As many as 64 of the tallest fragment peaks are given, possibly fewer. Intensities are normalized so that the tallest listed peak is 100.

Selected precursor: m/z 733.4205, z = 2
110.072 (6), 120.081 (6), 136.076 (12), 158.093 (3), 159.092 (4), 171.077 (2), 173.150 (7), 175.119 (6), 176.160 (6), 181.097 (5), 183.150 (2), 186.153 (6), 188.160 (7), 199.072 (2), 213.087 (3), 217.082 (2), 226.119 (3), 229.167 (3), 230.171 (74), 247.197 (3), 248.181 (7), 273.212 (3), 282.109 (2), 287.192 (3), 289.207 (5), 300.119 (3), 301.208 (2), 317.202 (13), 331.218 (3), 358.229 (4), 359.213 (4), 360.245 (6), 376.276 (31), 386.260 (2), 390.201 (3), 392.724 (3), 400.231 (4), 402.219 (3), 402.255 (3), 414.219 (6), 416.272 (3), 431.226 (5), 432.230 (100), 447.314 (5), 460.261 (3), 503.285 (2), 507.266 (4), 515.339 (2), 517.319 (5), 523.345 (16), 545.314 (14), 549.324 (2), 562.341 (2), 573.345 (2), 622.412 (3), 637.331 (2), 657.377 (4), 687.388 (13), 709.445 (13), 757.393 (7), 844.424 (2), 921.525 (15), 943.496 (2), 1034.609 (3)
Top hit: (tmt)-SDIPDSVFK(tmt) (99%)
Theoretical neutral mass: 1464.8230 Da
Precursor error: +2.4 ppm
Matched intensity: 64%
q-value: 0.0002
Precursor neutral mass: 1464.826 Da
Order not shown by the fragments: P4-D5
Peak annotations: 120.081: imm(F), 213.087: internal PD, 230.171: tag ion, 282.109: internal PDS-H2O, 289.207: a1, 300.119: internal PDS, 317.202: b1, 376.276: y1, 414.219: b2-H2O, 432.230: b2, 517.319: a3, 523.345: y2, 545.314: b3, 622.412: y3, 709.445: y4, 757.393: b5, 844.424: b6, 921.525: y6, 943.496: b7, 1034.609: y7

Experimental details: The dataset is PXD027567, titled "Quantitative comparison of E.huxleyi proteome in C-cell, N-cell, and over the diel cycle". The sample under study is from Emiliania huxleyi. Peptides were produced with trypsin as the protease. Fragmentation was carried out by HCD, with Q Exactive HF as the instrument.